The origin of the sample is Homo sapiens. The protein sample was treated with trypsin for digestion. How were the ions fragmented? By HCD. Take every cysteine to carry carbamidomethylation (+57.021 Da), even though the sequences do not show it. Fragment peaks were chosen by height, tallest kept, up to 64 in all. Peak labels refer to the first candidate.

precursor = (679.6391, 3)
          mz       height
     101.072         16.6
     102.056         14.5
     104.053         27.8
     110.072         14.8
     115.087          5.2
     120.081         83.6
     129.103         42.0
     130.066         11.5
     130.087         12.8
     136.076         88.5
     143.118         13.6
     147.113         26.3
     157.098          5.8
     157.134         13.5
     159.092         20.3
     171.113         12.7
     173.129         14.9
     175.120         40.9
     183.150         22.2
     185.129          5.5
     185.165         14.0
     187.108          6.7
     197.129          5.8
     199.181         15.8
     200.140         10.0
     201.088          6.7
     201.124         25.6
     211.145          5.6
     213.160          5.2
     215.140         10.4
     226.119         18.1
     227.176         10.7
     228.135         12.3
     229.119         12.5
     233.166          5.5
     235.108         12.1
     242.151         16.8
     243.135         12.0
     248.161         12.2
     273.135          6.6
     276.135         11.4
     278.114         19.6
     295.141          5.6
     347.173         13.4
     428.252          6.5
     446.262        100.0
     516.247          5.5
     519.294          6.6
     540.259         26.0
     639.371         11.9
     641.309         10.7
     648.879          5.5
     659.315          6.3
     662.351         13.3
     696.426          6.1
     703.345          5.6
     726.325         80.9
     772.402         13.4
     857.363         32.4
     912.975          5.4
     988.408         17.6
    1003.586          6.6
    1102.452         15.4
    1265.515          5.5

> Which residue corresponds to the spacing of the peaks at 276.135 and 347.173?
The interval measures 71.038 and matches alanine (A), residue mass 71.037.

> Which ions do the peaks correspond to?
ion	m/z
y1	175.120
y4	540.259
y6	726.325
y7	857.363
y8	988.408
y9	1102.452
y10	1265.515
b2	276.135
b3	347.173
b6	659.315
b7	772.402
b6-H2O	641.309
a1	101.072
internal-SL-CO	173.129
internal-EA	201.088
internal-SL	201.124
internal-PQ	226.119
internal-AY	235.108
internal-YN	278.114
internal-PQSLYN	703.345
imm(E)	102.056
imm(M)	104.053
imm(F)	120.081
imm(Y)	136.076

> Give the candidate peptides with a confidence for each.
QFAPQSLYNMMGEAYMR [0.99]

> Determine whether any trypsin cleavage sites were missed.
It has none.

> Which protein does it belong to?
Protein O-mannosyl-transferase TMTC2 (TMTC2, Q8N394), residues 639 to 655.

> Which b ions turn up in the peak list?
b2, b3, b6 and b7.

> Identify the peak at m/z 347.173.
m/z 347.173 represents b3, namely the first 3 residues (QFA), charge 1+.